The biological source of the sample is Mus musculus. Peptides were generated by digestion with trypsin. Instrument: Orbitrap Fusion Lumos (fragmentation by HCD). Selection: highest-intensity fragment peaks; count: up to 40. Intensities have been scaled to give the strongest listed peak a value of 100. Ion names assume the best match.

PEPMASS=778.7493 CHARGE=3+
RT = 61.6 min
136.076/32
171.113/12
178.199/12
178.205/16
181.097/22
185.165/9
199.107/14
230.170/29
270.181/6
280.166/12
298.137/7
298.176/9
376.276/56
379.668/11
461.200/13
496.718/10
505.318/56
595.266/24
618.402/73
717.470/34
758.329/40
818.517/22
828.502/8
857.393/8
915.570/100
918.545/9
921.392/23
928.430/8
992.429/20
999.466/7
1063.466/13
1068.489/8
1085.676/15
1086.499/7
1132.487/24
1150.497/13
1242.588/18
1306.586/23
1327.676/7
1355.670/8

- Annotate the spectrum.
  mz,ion
376.28,y1 +K[TMT6plex]
505.32,y2 +E
618.40,y3 +L
717.47,y4 +V
818.52,y5 +T
915.57,y6 +P
1085.68,y8 +GL
595.27,b6
298.14,b6(2+)
758.33,b7 +Y
379.67,b7(2+)
921.39,b8 +Y
461.20,b8(2+)
992.43,b9 +A
496.72,b9(2+)
1063.47,b10 +A
1150.50,b11 +S
1306.59,b13 +VG
857.39,b8-CH4SO
928.43,b9-CH4SO
999.47,b10-CH4SO
1086.50,b11-CH4SO
1132.49,b11-H2O
1242.59,b13-CH4SO
1355.67,b14-CH4SO
171.11,internal GL
181.10,internal PT-H2O
199.11,internal PT
270.18,internal VGL
280.17,internal PTV-H2O
298.18,internal PTV
136.08,imm(Y)
230.17,tag ion

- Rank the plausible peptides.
  HVGGPM[Oxidation]YYAASVGLPTVLEK[TMT6plex], probability 95%